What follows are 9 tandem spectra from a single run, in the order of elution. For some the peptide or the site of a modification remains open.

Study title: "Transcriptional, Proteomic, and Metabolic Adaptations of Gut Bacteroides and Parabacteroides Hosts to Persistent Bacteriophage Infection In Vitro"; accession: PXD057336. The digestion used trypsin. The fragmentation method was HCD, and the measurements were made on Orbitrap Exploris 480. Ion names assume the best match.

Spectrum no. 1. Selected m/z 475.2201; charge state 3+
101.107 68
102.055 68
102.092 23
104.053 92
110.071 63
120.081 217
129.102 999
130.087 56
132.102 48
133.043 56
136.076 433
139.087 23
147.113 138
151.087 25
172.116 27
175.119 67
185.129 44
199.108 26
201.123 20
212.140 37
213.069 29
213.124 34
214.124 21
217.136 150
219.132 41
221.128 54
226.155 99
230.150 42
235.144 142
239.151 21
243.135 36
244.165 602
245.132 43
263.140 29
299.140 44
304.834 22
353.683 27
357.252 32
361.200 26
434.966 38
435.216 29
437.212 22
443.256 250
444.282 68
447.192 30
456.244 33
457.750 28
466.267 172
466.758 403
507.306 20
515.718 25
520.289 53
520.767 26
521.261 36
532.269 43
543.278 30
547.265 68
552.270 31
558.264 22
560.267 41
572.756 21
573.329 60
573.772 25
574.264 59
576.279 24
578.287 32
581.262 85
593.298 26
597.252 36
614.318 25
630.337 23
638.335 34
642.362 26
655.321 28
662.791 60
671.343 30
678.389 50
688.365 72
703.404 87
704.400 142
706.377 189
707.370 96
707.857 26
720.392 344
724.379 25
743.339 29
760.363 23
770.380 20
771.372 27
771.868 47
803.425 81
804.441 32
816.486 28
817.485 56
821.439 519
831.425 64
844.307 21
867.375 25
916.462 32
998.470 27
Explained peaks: 132.102 y1 +I, 770.380 y6, 998.470 y8 +NN, 581.262 y9^2 +Y, 662.791 y10^2 +Y, 263.140 b2 +VY, 243.135 y2-H2O, 867.375 y7-NH3, 572.756 y9-NH3^2, 245.132 b2-H2O, 235.144 a2, 101.107 imm(K), 102.055 imm(E), 110.071 imm(H), 136.076 imm(Y)
Top hit: VYYNNHKDEEI - 90%
Formula: C63H90N16O22; Cleavages seen: 5 of 10; Neutral mass: 1422.638 Da
Looks chimeric with: KTFESLPK, 2+, precursor 475.27. Ions: 147.113 y1, 230.150 b2, 244.165 y2, 357.252 y3, 444.282 y4, 573.329 y5, 593.298 b5, 706.377 b6, 720.392 y6, 821.439 y7

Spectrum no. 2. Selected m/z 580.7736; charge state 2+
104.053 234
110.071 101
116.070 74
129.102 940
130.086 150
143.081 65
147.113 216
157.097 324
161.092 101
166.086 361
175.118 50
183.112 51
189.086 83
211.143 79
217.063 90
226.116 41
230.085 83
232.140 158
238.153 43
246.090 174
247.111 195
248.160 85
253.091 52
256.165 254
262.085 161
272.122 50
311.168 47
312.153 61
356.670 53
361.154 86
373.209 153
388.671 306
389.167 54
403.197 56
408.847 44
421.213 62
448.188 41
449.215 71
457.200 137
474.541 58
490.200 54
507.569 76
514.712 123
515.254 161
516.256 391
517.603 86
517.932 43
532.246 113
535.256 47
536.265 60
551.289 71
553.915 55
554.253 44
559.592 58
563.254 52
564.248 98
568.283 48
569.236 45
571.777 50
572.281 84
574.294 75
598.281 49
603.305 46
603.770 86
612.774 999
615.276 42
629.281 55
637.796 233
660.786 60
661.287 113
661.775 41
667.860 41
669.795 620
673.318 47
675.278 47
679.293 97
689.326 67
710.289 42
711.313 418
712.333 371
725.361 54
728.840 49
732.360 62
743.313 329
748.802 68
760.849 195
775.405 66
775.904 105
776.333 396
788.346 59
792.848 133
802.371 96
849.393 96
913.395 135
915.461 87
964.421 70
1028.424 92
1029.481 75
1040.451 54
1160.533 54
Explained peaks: 147.113 y1 +K, 373.209 y3 +PE, 536.265 y4 +Y, 673.318 y5 +H, 802.371 y6 +E, 915.461 y7 +I, 1029.481 y8 +N, 515.254 y8^2, 246.090 b2 +MN, 788.346 b6, 129.102 y1-H2O, 130.086 y1-NH3, 571.777 prec-H2O^2, 1160.533 prec, 104.053 imm(M), 110.071 imm(H)
Top hit: MNIEHYPEK - 90%
Formula: C51H77N13O16S; Cleavages seen: 7 of 8; Neutral mass: 1159.533 Da
Looks chimeric with: GVVM[Oxidation]NPVDHPM[Oxidation]GGGEGR, 3+, precursor 580.93. Ions: 157.097 b2, 175.118 y1, 232.140 y2, 256.165 b3, 403.197 b4, 532.246 y6, 776.333 y8, 913.395 y9, 1028.424 y10

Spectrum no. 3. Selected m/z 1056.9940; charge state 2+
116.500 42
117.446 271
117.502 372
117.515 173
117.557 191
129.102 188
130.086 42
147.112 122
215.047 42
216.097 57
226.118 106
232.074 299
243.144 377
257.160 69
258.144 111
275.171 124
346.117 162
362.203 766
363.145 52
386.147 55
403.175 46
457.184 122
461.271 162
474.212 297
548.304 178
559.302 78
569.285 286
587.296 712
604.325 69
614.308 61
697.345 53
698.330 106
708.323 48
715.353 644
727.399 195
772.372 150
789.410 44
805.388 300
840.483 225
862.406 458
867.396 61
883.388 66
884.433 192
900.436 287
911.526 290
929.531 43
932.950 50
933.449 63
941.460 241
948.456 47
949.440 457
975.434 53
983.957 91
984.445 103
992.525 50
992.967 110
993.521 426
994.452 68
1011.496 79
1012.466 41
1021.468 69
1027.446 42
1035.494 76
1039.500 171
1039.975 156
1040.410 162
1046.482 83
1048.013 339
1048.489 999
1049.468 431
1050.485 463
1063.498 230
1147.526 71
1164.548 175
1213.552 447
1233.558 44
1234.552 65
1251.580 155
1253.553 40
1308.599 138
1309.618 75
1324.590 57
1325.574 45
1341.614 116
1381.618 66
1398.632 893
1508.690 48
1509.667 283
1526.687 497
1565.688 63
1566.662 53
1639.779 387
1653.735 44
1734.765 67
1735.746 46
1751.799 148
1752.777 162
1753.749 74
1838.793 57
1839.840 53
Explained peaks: 147.112 y1 +K, 275.171 y2 +Q, 362.203 y3 +S, 461.271 y4 +V, 548.304 y5 +S, 805.388 y7 +PC[Carbamidomethyl], 862.406 y8 +G, 949.440 y9 +S, 1050.485 y10 +T, 1213.552 y11 +Y, 1341.614 y12 +Q, 1398.632 y13 +G, 1526.687 y14 +Q, 1639.779 y15 +L, 884.433 y16^2 +K, 941.460 y17^2 +N, 1021.468 y18^2 +C[Carbamidomethyl], 232.074 b2 +AC[Carbamidomethyl], 346.117 b3 +N, 474.212 b4 +K, 587.296 b5 +L, 715.353 b6 +Q, 772.372 b7 +G, 900.436 b8 +Q, 1063.498 b9 +Y, 1164.548 b10 +T, 1251.580 b11 +S, 1308.599 b12 +G, 1565.688 b14 +PC[Carbamidomethyl], 1751.799 b16 +SV, 1838.793 b17 +S, 129.102 y1-H2O, 130.086 y1-NH3, 257.160 y2-H2O, 258.144 y2-NH3, 1324.590 y12-NH3, 1381.618 y13-NH3, 1508.690 y14-H2O, 1509.667 y14-NH3, 932.950 y17-NH3^2, 1012.466 y18-H2O^2, 457.184 b4-NH3, 569.285 b5-H2O, 697.345 b6-H2O, 698.330 b6-NH3, 1046.482 b9-NH3, 1147.526 b10-NH3, 1233.558 b11-H2O, 1234.552 b11-NH3, 1734.765 b16-NH3, 867.396 b16-H2O^2, 975.434 b18-NH3^2, 559.302 a5, 1048.489 prec-NH3^2, 216.097 int(SQ), 243.144 int(NK), 403.175 int(C[Carbamidomethyl]NK), 933.449 y17-NH3^2 iso1
Top hit: AC[Carbamidomethyl]NKLQGQYTSGPC[Carbamidomethyl]SVSQK - 99%
Formula: C86H141N27O31S2; Cleavages seen: 17 of 18; Neutral mass: 2111.973 Da

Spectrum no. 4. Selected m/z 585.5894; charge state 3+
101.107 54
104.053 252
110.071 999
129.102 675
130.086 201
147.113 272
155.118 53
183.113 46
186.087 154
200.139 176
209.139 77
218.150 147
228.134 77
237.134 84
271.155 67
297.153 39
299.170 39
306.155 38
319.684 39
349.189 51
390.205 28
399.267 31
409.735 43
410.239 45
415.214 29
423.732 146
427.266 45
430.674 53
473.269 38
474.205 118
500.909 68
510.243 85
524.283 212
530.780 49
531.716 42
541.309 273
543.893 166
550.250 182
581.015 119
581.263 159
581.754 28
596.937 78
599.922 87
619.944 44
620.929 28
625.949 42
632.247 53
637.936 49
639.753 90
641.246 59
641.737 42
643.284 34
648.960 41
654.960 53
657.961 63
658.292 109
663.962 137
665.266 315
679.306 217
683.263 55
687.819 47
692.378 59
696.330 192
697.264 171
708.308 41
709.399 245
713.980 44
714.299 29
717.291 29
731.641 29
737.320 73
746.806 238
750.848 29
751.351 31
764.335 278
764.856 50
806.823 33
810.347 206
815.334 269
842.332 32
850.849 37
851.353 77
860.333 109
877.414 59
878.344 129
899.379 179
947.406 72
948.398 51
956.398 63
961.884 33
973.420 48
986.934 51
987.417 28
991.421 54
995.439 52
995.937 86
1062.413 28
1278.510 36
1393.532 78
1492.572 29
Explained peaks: 390.205 y3 +NTR, 550.250 y4 +C[Carbamidomethyl], 665.266 y5 +D, 764.335 y6 +V, 877.414 y7 +I, 878.344 b8, 991.421 b9 +I, 860.333 b8-H2O, 430.674 b8-H2O^2, 973.420 b9-H2O, 110.071 imm(H)
Top hit: SGAYHC[Carbamidomethyl]TTIVDC[Carbamidomethyl]NTR - 90%
Formula: C70H111N23O26S2; Cleavages seen: 5 of 14; Neutral mass: 1753.746 Da
Looks chimeric with: KANINPAHVDSEDHMESNMAK, 4+, precursor 585.27. Ions: 147.113 y1, 200.139 b2, 218.150 y2, 349.189 y3, 427.266 b4, 541.309 b5, 679.306 y6, 709.399 b7, 810.347 y7, 947.406 y8, 1278.510 y11, 1393.532 y12

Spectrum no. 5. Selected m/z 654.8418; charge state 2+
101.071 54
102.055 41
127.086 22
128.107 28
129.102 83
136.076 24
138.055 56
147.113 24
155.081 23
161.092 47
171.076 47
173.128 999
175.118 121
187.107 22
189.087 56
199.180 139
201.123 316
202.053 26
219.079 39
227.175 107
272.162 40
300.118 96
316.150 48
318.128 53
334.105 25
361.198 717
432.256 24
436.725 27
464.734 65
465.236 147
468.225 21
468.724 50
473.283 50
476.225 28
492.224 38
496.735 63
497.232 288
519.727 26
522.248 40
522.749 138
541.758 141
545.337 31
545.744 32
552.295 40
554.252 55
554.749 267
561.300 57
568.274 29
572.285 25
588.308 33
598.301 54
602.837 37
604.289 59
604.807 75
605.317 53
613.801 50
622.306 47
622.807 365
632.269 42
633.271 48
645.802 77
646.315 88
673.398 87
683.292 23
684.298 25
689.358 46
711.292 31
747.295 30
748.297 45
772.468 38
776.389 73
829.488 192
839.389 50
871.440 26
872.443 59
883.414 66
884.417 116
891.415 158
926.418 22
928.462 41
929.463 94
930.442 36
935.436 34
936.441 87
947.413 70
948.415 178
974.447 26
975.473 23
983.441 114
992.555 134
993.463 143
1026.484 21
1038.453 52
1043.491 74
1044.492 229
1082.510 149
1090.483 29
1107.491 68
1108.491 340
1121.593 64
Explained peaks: 175.118 y1 +R, 711.292 y5, 839.389 y6 +K, 926.418 y7 +S, 983.441 y8 +G, 492.224 y8^2, 1082.510 y9 +V, 541.758 y9^2, 598.301 y10^2 +I, 227.175 b2 +II, 199.180 a2, 102.055 imm(E), 136.076 imm(Y)
Top hit: IIVGSKEEYDR - 45%; alternatively LIVGSKEEYDR - 45%
Neutral mass: 1307.669 Da

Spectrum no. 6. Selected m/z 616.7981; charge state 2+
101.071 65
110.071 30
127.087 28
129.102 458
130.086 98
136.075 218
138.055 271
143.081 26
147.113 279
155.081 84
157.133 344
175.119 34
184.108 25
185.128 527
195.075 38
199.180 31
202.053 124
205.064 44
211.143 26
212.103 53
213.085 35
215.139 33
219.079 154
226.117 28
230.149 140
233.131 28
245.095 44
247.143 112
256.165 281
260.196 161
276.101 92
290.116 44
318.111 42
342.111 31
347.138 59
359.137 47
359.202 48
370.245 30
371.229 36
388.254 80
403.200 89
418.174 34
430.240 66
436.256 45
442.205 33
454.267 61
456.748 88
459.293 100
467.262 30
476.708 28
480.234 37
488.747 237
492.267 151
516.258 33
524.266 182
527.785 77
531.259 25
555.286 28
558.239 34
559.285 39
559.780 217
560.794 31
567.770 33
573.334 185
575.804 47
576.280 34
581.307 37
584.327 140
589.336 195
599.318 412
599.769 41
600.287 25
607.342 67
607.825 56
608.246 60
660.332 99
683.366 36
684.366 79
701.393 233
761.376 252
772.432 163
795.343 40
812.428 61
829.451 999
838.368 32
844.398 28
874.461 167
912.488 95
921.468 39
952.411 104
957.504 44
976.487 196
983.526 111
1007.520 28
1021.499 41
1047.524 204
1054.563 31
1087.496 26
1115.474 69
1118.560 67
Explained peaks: 175.119 y1 +R, 359.202 y3 +PS, 430.240 y4 +A, 559.285 y5 +E, 660.332 y6 +T, 761.376 y7 +T, 874.461 y8 +I, 1021.499 y9 +M[Oxidation], 1118.560 y10 +P, 559.780 y10^2, 212.103 b2 +NP, 359.137 b3 +M[Oxidation], 957.504 y9-CH4SO, 195.075 b2-NH3, 342.111 b3-NH3, 184.108 a2
Top hit: NPM[Oxidation]ITTEAPSR - 90%
Formula: C50H85N15O19S; Cleavages seen: 9 of 10; Neutral mass: 1231.582 Da
Looks chimeric with: LAAM[Oxidation]GAQNAQLK, 2+, precursor 616.33. Ions: 147.113 y1, 185.128 b2, 256.165 b3, 260.196 y2, 388.254 y3, 403.200 b4, 459.293 y4, 531.259 b6, 573.334 y5, 701.393 y6, 772.432 y7, 829.451 y8, 844.398 b9, 976.487 y9, 1047.524 y10

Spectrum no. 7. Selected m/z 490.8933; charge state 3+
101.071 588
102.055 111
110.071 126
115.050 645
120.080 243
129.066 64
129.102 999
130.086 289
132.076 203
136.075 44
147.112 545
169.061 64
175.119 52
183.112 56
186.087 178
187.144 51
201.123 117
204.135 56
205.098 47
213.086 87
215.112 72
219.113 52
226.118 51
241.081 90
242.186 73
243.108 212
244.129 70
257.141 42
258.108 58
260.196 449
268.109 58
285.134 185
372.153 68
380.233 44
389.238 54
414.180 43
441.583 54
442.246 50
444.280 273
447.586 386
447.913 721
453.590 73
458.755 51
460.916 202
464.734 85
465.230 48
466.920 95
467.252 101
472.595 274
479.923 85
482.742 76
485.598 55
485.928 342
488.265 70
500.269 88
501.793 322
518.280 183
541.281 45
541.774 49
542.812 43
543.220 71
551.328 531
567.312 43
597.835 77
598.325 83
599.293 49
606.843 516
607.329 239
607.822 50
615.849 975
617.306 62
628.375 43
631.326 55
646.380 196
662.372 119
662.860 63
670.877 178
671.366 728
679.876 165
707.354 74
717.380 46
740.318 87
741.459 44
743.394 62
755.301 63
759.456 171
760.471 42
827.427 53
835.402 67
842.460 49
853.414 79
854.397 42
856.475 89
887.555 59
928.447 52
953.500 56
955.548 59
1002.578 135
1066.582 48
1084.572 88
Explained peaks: 147.112 y1 +K, 204.135 y2 +G, 488.265 y4 +HF, 617.306 y5 +E, 928.447 y8 +PDV, 464.734 y8^2, 285.134 b2 +FH, 414.180 b3 +E, 543.220 b4 +E, 755.301 b6 +PD, 129.102 y1-H2O, 130.086 y1-NH3, 599.293 y5-H2O, 257.141 a2, 102.055 imm(E), 110.071 imm(H), 120.080 imm(F)
Top hit: FHEEPDVEHFGK - 90%
Formula: C67H91N17O21; Cleavages seen: 8 of 11; Source protein: Methionine aminopeptidase (map, A0AB37MCM7); Neutral mass: 1469.658 Da
Looks chimeric with: GGQEVDKLKEELK, 3+, precursor 491.60. Ions: 115.050 b2, 243.108 b3, 260.196 y2, 372.153 b4, 389.238 y3, 518.280 y4, 646.380 y5, 827.427 b8, 887.555 y7, 1002.578 y8, 1084.572 b10

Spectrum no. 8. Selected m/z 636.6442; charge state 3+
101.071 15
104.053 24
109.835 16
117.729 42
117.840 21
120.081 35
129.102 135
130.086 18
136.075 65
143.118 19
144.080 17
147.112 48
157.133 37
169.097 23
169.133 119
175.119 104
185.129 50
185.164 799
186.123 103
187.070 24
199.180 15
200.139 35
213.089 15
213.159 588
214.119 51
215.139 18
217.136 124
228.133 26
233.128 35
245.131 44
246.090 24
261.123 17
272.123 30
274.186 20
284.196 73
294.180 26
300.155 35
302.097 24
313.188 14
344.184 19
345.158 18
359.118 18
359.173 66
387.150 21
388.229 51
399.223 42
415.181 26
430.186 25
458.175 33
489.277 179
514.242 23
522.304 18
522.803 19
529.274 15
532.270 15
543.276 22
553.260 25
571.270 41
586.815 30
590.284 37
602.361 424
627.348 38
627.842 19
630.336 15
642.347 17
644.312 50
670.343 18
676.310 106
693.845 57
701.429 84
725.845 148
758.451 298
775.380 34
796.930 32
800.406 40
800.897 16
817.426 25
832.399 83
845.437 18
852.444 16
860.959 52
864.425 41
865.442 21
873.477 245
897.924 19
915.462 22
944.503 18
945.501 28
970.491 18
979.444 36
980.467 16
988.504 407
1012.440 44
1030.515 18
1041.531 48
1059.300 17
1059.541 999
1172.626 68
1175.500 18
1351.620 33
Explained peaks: 175.119 y1 +R, 532.270 y4 +ELD, 864.425 y7 +GM[Oxidation]K, 979.444 y8 +D, 590.284 y10^2 +SI, 1351.620 y12 +GD, 676.310 y12^2, 725.845 y13^2 +V, 775.380 y14^2 +V, 832.399 y15^2 +N, 897.924 y16^2 +M, 245.131 b2 +LM, 359.173 b3 +N, 642.347 y5-H2O, 644.312 y12-CH4SO^2, 693.845 y13-CH4SO^2, 800.406 y15-CH4SO^2, 800.897 b15-H2O^2, 217.136 a2, 104.053 imm(M)
Top hit: LMNVVGDSIDGM[Oxidation]KELDR - 90%
Formula: C78H134N22O29S2; Cleavages seen: 10 of 16; Source protein: ATP synthase subunit beta (atpD, A0A412XRD9); Neutral mass: 1906.911 Da
Looks chimeric with: VLADDGVLTNVR, 2+, precursor 636.35. Ions: 213.159 b2, 274.186 y2, 284.196 b3, 388.229 y3, 399.223 b4, 489.277 y4, 571.270 b6, 602.361 y5, 670.343 b7, 701.429 y6, 758.451 y7, 873.477 y8, 988.504 y9, 1059.541 y10, 1172.626 y11

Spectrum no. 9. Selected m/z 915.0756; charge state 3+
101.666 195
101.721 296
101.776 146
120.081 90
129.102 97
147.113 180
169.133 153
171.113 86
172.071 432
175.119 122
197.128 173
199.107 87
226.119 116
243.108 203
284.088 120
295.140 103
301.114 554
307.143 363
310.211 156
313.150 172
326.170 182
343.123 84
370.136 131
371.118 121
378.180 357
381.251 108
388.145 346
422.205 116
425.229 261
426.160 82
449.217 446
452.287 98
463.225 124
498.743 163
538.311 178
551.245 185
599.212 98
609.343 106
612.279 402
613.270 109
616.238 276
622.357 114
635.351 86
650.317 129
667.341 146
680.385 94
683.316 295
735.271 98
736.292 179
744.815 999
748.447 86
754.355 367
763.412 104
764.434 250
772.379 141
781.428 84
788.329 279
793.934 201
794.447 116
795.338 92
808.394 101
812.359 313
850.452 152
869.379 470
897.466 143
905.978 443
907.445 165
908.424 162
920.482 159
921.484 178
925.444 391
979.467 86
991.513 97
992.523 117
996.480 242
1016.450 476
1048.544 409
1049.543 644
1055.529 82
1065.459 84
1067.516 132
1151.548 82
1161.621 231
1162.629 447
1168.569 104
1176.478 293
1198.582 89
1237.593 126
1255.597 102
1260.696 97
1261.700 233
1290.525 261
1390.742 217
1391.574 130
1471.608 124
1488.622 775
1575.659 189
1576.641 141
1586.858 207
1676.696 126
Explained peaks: 147.113 y1 +K, 307.143 y2 +C[Carbamidomethyl], 378.180 y3 +A, 449.217 y4 +A, 612.279 y5 +Y, 683.316 y6 +A, 754.355 y7 +A, 869.379 y8 +D, 1016.450 y9 +F, 1176.478 y10 +C[Carbamidomethyl], 1290.525 y11 +N, 1391.574 y12 +T, 1488.622 y13 +P, 744.815 y13^2, 1575.659 y14 +S, 788.329 y14^2, 1676.696 y15 +T, 172.071 b2 +NG, 301.114 b3 +E, 388.145 b4 +S, 616.238 b6 +PM, 812.359 b8 +PV, 925.444 b9 +I, 996.480 b10 +A, 1067.516 b11 +A, 1168.569 b12 +T, 1255.597 b13 +S, 129.102 y1-H2O, 1471.608 y13-NH3, 284.088 b3-NH3, 370.136 b4-H2O, 371.118 b4-NH3, 599.212 b6-NH3, 795.338 b8-NH3, 908.424 b9-NH3, 1151.548 b12-NH3, 1237.593 b13-H2O, 169.133 int(PV-CO), 171.113 int(PT-CO), 197.128 int(PV), 199.107 int(PT), 295.140 int(PTN-H2O), 310.211 int(PVI), 313.150 int(PTN), 381.251 int(PVIA), 452.287 int(PVIAA), 609.343 int(PMPVIA), 735.271 int(PTNC[Carbamidomethyl]FD), 120.081 imm(F)
Top hit: NGESPMPVIAATSPTNC[Carbamidomethyl]FDAAYAAC[Carbamidomethyl]K - 99%
Formula: C116H179N31O40S3; Cleavages seen: 22 of 25; Neutral mass: 2742.205 Da
Looks chimeric with: QNPVEVIGAGDIGAGVGFK, 2+, precursor 914.48. Ions: 243.108 b2, 635.351 y7, 667.341 b6, 920.482 y10, 991.513 y11, 1048.544 y12, 1161.621 y13, 1260.696 y14